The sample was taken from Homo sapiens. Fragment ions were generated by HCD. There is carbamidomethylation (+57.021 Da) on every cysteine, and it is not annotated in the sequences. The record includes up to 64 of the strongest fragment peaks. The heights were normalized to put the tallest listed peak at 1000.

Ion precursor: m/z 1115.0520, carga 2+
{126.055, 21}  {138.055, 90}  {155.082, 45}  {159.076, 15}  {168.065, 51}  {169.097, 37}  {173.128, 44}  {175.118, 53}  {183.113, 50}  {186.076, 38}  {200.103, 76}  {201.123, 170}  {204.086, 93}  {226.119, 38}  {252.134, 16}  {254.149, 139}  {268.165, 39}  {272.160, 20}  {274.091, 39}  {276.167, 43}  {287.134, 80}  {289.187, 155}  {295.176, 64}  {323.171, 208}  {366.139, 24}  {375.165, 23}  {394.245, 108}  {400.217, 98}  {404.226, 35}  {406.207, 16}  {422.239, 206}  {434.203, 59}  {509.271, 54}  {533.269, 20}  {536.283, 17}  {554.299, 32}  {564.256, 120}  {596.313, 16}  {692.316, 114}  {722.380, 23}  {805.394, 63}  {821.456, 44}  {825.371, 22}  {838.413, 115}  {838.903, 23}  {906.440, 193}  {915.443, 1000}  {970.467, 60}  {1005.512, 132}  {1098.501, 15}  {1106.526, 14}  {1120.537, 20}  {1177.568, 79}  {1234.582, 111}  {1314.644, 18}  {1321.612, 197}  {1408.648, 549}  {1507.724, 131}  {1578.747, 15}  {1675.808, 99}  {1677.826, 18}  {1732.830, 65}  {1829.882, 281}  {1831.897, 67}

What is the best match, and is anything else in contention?
LSAQPGPAVSSGGDVTLQCQTR 0.99

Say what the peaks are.
155.082	int. PG
159.076	int. SA
169.097	int. PA
173.128	a2
175.118	y1
183.113	b2-H2O
200.103	int. AQ
201.123	b2
226.119	int. QP
252.134	int. PGP
254.149	b3-H2O
268.165	int. PAV
272.160	b3
276.167	y2
287.134	int. SAQ
323.171	int. PGPA
400.217	b4
404.226	y3
422.239	int. PGPAV
509.271	int. PGPAVS
536.283	b6-H2O
554.299	b6
564.256	y4
692.316	y5
722.380	b8
805.394	y6
821.456	b9
838.413	y16^2
906.440	y7
915.443	y18^2
970.467	y19-H2O^2
1005.512	y8
1106.526	precursor-NH3^2
1120.537	y9
1177.568	y10
1234.582	y11
1321.612	y12
1408.648	y13
1507.724	y14
1578.747	y15
1675.808	y16
1732.830	y17
1829.882	y18

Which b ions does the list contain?
b2, b3, b4, b6, b8 and b9.

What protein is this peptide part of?
Platelet glycoprotein VI (GP6, Q9HCN6), residues 116 to 137.

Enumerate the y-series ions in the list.
y1, y2, y3, y4, y5, y6, y7, y8, y9, y10, y11, y12, y13, y14, y15, y16, y17 and y18.

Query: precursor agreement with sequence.
Calculated m/z 1115.0500 implies an error of +1.7 ppm.